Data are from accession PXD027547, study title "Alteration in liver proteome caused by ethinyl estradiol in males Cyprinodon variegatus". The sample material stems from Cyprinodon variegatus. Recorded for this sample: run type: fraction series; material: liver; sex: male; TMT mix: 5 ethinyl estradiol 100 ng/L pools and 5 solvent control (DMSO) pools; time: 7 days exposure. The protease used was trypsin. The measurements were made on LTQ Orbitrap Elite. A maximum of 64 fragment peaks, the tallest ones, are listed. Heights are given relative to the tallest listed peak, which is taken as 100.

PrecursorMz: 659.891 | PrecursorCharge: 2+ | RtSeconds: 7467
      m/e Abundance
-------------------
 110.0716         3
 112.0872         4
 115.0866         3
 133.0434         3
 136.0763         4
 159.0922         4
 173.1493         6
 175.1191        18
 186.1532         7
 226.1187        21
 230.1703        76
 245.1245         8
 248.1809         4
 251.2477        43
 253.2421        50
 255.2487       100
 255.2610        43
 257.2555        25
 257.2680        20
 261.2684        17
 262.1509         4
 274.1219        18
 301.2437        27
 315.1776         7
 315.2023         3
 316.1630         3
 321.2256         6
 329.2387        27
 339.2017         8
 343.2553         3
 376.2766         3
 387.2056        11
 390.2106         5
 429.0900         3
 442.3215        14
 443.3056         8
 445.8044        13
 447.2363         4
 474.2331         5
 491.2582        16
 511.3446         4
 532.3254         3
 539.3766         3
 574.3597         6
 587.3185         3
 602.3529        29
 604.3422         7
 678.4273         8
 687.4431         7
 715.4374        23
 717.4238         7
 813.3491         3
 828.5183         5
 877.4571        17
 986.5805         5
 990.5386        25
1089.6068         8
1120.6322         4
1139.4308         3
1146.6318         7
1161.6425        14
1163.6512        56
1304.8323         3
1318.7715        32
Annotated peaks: immonium R-NH3 = 112.0872; immonium C(cam) = 133.0434; y1 = 175.1191; cleaved tag = 230.1703; y2-NH3 = 245.1245; y2 = 262.1509; a1 = 301.2437; y3-H2O = 315.1776; y3-NH3 = 316.1630; b1 = 329.2387; int LC(cam)I = 387.2056; y4 = 390.2106; b2 = 442.3215; y5-NH3 = 474.2331; y5 = 491.2582; a3 = 574.3597; y6-NH3 = 587.3185; b3 = 602.3529; y6 = 604.3422; a4 = 687.4431; b4 = 715.4374; y7 = 717.4238; b5 = 828.5183; y8 = 877.4571; b7 = 986.5805; y9 = 990.5386; prec = 1318.7715
ID: (tmt)-VLC(cam)IITGASR
How sure: 0.99
Lower-ranked matches: none
PTMs: a TMT 6/10/11-plex tag on the N-terminus and carbamidomethylation on C3
Molecular formula: C54[13C]4H104N15[15N]O16S
Monoisotopic mass: 1317.7641 Da
Intensity explained: 43%
Bonds covered: 9 of 9
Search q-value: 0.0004
Protein's organism: Cyprinodon variegatus
Precursor neutral mass: 1317.767 Da
Stretches of unproven order: none